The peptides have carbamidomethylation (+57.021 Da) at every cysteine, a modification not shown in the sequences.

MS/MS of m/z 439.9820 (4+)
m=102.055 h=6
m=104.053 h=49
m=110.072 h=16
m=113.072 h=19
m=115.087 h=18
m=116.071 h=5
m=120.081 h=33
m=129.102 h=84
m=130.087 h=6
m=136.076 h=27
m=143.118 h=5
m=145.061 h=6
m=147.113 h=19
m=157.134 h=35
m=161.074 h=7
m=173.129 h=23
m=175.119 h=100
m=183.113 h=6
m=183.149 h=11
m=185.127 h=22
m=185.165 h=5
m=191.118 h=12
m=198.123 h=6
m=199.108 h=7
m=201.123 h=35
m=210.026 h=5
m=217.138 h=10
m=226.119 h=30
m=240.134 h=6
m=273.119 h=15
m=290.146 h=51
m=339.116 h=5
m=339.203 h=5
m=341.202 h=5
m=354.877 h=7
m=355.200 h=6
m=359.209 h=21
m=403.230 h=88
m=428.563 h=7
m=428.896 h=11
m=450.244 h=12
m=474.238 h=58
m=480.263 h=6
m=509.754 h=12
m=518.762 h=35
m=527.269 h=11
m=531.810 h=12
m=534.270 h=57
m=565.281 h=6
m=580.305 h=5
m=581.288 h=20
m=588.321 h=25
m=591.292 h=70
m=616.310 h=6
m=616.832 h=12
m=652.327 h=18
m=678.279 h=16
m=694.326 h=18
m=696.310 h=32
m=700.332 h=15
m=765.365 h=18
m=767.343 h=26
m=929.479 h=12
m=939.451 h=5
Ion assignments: 175.12 = y1 +R | 290.15 = y2 +D | 403.23 = y3 +I | 534.27 = y4 +M | 591.29 = y5 +G | 929.48 = y8 +PQL | 428.56 = y11+++ +PEK | 359.21 = b3 +KMV | 474.24 = b4 +D | 700.33 = b6 +PE | 527.27 = b9++ +KPQ | 273.12 = y2-NH3 | 341.20 = b3-H2O | 518.76 = b9-NH3++ | 198.12 = int(PQ-CO) | 226.12 = int(PQ) | 339.20 = int(PQL) | 355.20 = int(PEK) | 580.31 = int(PEKPQ) | 102.06 = Imm-E | 104.05 = Imm-M
Best match: KMVDPEKPQLGMIDR (secure)
Mods: none
Formula: C75H129N21O23S2
Mass error: -1.3 ppm
Share of listed intensity explained: 49%
Backbone bonds with an ion: 10 of 14
Protein match: Poly [ADP-ribose] polymerase 1 (PARP1, P09874)
Residues: 142-156
Species: Homo sapiens
Observed mass: 1755.899 Da

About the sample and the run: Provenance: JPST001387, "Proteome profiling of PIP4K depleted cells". In terms of species, the sample is from Homo sapiens. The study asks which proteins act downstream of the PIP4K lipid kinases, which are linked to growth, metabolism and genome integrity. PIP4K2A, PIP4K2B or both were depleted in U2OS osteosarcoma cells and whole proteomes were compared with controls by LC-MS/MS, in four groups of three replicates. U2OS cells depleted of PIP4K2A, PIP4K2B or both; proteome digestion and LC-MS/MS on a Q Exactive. Protease: trypsin. Data acquired on Q Exactive.